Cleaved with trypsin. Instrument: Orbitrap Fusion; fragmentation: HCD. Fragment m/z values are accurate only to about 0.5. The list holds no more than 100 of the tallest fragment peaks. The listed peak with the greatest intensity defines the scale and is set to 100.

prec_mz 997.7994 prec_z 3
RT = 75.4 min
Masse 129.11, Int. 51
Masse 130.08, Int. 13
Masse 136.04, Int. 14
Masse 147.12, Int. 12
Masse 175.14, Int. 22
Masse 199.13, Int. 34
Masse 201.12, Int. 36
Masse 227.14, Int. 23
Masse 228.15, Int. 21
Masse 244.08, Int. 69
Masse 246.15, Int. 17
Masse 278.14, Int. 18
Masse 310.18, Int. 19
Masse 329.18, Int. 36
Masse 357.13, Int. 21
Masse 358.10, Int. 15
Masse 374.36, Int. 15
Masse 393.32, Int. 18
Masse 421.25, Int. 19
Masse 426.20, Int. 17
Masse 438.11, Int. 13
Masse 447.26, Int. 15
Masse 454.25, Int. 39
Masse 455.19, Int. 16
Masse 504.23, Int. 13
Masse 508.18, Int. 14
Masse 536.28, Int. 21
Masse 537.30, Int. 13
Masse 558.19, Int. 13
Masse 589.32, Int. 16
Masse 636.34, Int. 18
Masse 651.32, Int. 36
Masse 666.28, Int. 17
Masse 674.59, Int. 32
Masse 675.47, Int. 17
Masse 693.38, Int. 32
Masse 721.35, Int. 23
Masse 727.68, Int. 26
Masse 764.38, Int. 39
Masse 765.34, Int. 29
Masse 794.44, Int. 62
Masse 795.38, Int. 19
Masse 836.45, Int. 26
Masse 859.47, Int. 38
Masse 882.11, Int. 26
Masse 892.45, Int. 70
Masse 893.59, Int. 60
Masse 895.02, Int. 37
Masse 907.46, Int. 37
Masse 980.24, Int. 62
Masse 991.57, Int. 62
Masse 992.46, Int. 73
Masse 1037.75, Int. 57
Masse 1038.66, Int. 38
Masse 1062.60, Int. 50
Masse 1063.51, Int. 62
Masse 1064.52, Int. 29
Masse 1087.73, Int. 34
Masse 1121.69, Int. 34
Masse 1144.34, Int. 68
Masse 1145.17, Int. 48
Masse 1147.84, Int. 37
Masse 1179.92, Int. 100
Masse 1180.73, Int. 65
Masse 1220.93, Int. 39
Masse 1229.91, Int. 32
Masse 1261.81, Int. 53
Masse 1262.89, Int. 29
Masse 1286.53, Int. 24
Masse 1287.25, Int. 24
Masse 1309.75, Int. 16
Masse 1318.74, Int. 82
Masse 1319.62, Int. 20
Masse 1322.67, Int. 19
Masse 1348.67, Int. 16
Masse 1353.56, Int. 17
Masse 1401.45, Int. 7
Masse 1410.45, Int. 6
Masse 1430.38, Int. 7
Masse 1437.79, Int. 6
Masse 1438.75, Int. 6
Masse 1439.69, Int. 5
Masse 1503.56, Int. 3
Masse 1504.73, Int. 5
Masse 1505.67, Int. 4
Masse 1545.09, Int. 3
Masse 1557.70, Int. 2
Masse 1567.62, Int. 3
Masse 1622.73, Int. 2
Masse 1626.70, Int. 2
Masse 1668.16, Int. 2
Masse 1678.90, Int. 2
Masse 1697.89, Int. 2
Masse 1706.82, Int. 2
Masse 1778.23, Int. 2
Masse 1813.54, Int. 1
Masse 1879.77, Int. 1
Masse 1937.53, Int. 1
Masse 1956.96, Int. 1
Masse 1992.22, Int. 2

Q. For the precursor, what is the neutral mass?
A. Taking the proton mass 1.00728 off the m/z and then multiplying by 3 gives 2990.376 Da.

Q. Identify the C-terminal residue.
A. Residue: lysine (K).

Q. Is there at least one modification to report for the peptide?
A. Yes, record oxidation on M26.

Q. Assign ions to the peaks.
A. 147.12 is y1, 246.15 is y2, 393.32 is y3, 508.18 is y4, 721.35 is y6, 836.45 is y7, 1503.56 is y13, 895.02 is y16++, 980.24 is y18++, 1037.75 is y19++, 1144.34 is y21++, 1179.92 is y22++, 129.11 is b2, 244.08 is b3, 357.13 is b4, 589.32 is y5-H2O, 1348.67 is y12-H2O, 1286.53 is b13-H2O, 136.04 is Imm-Y

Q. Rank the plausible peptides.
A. GADINYANVDGLTALHQACIDDNVDM[Oxidation]VK (prob. 99%)

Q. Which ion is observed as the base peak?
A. At m/z 1179.92 the ion is y22++, which denotes the last 22 residues (ANVDGLTALHQACIDDNVDMVK), charge 2+.

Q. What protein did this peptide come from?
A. Protein phosphatase 1 regulatory subunit 12A (Ppp1r12a, Q9DBR7), residues 63 to 90.

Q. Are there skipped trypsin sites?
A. Zero missed sites.

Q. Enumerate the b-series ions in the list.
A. b2, b3 and b4.